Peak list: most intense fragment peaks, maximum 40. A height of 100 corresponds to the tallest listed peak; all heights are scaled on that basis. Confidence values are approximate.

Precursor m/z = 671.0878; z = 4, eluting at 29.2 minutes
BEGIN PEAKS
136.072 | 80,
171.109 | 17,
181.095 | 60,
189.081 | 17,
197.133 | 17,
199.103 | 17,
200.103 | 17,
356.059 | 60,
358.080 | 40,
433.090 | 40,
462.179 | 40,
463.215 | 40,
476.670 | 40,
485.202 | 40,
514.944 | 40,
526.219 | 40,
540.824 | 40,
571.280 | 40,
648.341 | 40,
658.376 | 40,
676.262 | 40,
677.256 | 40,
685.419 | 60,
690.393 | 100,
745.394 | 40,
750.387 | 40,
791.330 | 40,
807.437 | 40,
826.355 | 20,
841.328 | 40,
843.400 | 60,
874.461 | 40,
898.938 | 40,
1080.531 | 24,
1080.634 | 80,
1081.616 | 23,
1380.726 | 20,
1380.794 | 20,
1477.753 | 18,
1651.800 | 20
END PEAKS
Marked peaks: y(12)++ = 690.393 | y(9) = 1080.634 | y(5) = 685.419 | b(8)++ = 485.202 | y(13)+++ = 514.944 | b(9)-NH3++ = 526.219 | y(9)++ = 540.824 | b(6)-NH3 = 677.256 | y(14)++ = 807.437 | b(7) = 841.328 | b(3)-NH3++ = 189.081
Leading candidate: QHQDANM[+15.9949]QVAYPTTPANLFHLLR (very likely, 90%)
Monoisotopic mass: 2680.3180 Da
Intensity explained: 34%
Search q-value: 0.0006
Neutral mass: 2680.322 Da

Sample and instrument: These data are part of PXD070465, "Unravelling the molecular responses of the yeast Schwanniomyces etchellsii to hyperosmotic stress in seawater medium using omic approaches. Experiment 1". Digest: trypsin. Instrument used: TripleTOF 6600+.